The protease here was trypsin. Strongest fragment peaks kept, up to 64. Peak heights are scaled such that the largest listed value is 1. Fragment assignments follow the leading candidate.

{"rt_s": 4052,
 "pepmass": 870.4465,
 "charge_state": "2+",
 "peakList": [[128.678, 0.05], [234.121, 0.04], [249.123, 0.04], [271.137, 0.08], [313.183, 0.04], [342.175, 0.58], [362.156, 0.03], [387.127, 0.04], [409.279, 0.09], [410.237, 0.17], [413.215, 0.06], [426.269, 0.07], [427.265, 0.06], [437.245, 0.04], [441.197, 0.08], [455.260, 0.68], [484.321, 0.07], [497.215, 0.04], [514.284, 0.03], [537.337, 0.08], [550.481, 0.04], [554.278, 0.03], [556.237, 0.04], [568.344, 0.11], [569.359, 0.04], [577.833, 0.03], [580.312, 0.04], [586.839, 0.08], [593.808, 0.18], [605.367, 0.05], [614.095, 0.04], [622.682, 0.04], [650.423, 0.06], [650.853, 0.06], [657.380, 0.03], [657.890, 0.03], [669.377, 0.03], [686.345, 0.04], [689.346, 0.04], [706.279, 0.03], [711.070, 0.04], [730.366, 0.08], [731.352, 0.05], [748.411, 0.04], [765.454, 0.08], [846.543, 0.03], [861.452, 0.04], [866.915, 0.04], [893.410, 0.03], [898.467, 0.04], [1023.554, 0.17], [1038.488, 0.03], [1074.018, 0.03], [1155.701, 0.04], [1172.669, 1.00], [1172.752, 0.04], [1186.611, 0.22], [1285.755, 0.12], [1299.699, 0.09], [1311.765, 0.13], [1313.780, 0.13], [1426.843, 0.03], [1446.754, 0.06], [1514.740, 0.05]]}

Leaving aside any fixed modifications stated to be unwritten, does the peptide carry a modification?
No, none to report.

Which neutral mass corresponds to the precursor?
1738.878 Da [(m/z − 1.00728) × 2].

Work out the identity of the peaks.
441.197 [y4] | 554.278 [y5] | 409.279 [b4] | 537.337 [b5] | 650.423 [b6] | 765.454 [b7] | 1023.554 [b10] | 1186.611 [b11] | 1299.699 [b12] | 1446.754 [b13] | 748.411 [b7-NH3] | 861.452 [precursor-H2O²⁺]

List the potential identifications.
VPVLQLDSGNYLFSTS, 0.99